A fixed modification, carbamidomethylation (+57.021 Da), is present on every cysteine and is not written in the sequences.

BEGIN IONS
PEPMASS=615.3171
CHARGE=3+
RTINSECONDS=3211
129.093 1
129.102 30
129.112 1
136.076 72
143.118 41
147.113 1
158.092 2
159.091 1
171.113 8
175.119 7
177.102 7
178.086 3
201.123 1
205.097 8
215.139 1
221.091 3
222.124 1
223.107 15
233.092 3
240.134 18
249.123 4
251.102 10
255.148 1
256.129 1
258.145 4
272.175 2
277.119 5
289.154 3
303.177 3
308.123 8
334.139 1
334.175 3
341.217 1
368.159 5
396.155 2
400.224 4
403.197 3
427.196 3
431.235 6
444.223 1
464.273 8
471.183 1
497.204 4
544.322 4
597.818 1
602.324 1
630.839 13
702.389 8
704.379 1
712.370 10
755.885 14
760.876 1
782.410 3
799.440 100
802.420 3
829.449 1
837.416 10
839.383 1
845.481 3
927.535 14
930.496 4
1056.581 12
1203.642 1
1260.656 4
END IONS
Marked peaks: imm(R) at 129.112 | imm(Y) at 136.076 | a2 at 143.118 | y1-NH3 at 158.092 | b2 at 171.113 | y1 at 175.119 | int(GF-CO) at 177.102 | int(GF) at 205.097 | int(YG) at 221.091 | int(YS-CO) at 223.107 | int(YS-H2O) at 233.092 | int(EK-H2O) at 240.134 | int(FE-CO) at 249.123 | int(YS) at 251.102 | int(PSA) at 256.129 | int(EK) at 258.145 | int(FE) at 277.119 | y2 at 303.177 | int(SYG) at 308.123 | int(GFE) at 334.139 | b3 at 334.175 | int(YGF) at 368.159 | y7^2 at 400.224 | b4-H2O at 403.197 | y3 at 431.235 | y8^2 at 464.273 | int(YSYG) at 471.183 | int(YGFE) at 497.204 | y4 at 544.322 | y10^2 at 602.324 | y11^2 at 630.839 | y6 at 702.389 | y12^2 at 712.370 | y13^2 at 755.885 | y7-NH3 at 782.410 | y7 at 799.440 | y14^2 at 837.416 | y8 at 927.535 | y9 at 1056.581 | y10 at 1203.642 | y11 at 1260.656
Top candidate: GIYSYGFEKPSAIQQR
Confidence: 99%
Also possible: none close
Modifications: none; Elemental formula: C84H126N22O25; Theoretical neutral mass: 1842.9264 Da; Backbone bonds with an ion: 13 of 15; Observed mass: 1842.929 Da; Order taken from the database: G1-I2, S11-A12

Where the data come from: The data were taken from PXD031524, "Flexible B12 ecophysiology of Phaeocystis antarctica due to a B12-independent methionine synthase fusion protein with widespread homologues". The analysed material came from Phaeocystis antarctica. Peptides were produced with trypsin as the protease. Instrument: Q Exactive.